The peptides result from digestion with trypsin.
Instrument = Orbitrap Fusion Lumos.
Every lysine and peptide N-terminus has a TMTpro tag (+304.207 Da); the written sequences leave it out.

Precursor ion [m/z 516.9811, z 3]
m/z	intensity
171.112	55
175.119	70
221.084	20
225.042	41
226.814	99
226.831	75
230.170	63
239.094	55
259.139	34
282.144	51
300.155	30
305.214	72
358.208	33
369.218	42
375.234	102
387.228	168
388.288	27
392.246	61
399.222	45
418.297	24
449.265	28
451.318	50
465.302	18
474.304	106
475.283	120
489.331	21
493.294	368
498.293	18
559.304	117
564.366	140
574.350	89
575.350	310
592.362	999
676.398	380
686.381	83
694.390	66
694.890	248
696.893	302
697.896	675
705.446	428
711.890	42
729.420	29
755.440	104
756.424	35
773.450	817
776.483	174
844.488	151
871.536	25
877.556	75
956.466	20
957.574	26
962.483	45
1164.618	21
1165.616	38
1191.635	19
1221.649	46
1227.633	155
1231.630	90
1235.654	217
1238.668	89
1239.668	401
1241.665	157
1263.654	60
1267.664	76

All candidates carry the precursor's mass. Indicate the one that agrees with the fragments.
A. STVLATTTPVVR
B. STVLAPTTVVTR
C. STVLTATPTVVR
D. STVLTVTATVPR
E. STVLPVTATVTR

Select B (STVLAPTTVVTR).

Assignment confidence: 99%
Annotated peaks:
| m/z | ion |
|---|---|
| 592.362 | b3 |
| 773.450 | y7 |
| 705.446 | b4 |
| 676.398 | y6 |
| 493.294 | b2 |
| 575.350 | y5 |
| 776.483 | b5 |
| 387.228 | y7++ |
| 844.488 | y8 |
| 564.366 | a3 |
| 475.283 | b2-H2O |
| 474.304 | y4 |
| 755.440 | y7-H2O |
| 375.234 | y3 |
| 574.350 | b3-H2O |
| 305.214 | cleaved tag |
| 175.119 | y1 |
| 392.246 | b1 |
| 282.144 | internal PTT-H2O |
| 399.222 | internal PTTV |
| 756.424 | y7-NH3 |
| 259.139 | y2-NH3 |
| 358.208 | y3-NH3 |
| 300.155 | internal PTT |
| 957.574 | y9 |
| 465.302 | a2 |
| 498.293 | internal PTTVV |